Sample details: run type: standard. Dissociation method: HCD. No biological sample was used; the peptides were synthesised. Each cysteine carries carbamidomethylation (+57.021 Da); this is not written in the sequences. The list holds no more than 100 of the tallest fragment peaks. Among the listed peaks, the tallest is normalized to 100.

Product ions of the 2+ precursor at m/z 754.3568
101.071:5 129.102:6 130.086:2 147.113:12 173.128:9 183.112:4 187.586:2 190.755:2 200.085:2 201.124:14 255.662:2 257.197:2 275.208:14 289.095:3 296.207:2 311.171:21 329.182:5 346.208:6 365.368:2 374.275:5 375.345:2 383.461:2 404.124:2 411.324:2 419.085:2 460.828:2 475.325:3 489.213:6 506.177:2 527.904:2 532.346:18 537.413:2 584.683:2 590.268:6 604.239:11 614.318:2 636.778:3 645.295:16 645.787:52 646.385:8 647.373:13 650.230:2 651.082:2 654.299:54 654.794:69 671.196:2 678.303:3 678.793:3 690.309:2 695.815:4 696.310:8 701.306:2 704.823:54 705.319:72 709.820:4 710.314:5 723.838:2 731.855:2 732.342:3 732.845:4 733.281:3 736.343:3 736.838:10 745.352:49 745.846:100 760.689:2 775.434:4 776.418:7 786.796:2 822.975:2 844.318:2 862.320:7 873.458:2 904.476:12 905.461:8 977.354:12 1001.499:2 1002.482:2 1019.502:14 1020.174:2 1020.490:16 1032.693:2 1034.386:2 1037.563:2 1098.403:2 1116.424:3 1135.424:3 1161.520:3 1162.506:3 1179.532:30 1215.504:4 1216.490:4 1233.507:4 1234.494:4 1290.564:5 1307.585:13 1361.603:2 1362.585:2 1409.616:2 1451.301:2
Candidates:
1) VTQCDEENGTVKK	99%
Modifications: only the fixed ones; Monoisotopic mass: 1506.6984 Da; Share of listed intensity explained: 82%; Cleavages seen: 12 of 12; Measured neutral mass: 1506.699 Da; Residues the ladder does not order: none
Peak assignments: 147.113: y1 +K; 275.208: y2 +K; 374.275: y3 +V; 475.325: y4 +T; 532.346: y5 +G; 646.385: y6 +N; 775.434: y7 +E; 904.476: y8 +E; 1019.502: y9 +D; 1179.532: y10 +C; 590.268: y10(2+); 1307.585: y11 +Q; 654.299: y11(2+); 704.823: y12(2+) +T; 201.124: b2 +VT; 329.182: b3 +Q; 489.213: b4 +C; 604.239: b5 +D; 733.281: b6 +E; 862.320: b7 +E; 1233.507: b11; 1361.603: b12 +K; 129.102: y1-H2O; 130.086: y1-NH3; 257.197: y2-H2O; 1001.499: y9-H2O; 1002.482: y9-NH3; 1161.520: y10-H2O; 1162.506: y10-NH3; 1290.564: y11-NH3; 645.295: y11-H2O(2+); 645.787: y11-NH3(2+); 695.815: y12-H2O(2+); 696.310: y12-NH3(2+); 183.112: b2-H2O; 311.171: b3-H2O; 844.318: b7-H2O; 1116.424: b10-H2O; 1215.504: b11-H2O; 1216.490: b11-NH3; 173.128: a2; 745.352: parent-H2O(2+); 745.846: parent-NH3(2+); 289.095: int(QC); 404.124: int(QCD); 101.071: Imm-Q; 654.794: y11(2+) iso1; 705.319: y12(2+) iso1